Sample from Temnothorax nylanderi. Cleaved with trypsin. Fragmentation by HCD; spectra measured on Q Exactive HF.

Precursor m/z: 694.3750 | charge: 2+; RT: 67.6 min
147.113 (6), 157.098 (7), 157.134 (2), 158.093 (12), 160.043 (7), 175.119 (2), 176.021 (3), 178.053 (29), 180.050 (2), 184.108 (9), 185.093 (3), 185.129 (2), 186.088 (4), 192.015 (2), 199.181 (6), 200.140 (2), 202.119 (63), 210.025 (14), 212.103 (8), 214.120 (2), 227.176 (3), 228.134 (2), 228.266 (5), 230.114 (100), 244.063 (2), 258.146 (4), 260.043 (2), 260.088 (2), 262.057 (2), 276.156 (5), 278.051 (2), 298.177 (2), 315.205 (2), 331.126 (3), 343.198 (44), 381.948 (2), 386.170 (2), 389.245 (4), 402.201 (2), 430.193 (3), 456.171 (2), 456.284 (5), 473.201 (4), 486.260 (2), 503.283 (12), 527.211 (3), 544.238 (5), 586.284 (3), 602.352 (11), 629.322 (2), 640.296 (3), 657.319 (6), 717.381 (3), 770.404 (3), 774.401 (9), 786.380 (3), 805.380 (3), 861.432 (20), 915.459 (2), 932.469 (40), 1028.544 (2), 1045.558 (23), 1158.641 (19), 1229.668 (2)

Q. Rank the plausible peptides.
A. [+57.0215]-TALIASGDVNIEK
P(correct): 90%

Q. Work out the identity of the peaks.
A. y1 (147.113), int(AL-CO) (157.134), int(AL) (185.129), int(LI-CO) (199.181), int(NI-CO) (200.140), a2 (202.119), b2-H2O (212.103), int(VN) (214.120), int(LI) (227.176), int(NI) (228.134), b2 (230.114), y2-H2O (258.146), int(SGD) (260.088), y2 (276.156), a3 (315.205), int(ASGD) (331.126), b3 (343.198), int(GDVN) (386.170), y3 (389.245), b4 (456.284), y4-NH3 (486.260), y4 (503.283), y5 (602.352), y6 (717.381), y7 (774.401), y8 (861.432), y9 (932.469), y10 (1045.558), y11 (1158.641), y12 (1229.668)

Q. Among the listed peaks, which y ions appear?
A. y1, y2, y3, y4, y5, y6, y7, y8, y9, y10, y11 and y12.

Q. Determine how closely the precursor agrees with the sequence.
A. That is an error of 0.0 ppm, since the calculated m/z is 694.3750.

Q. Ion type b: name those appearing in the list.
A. b2, b3 and b4.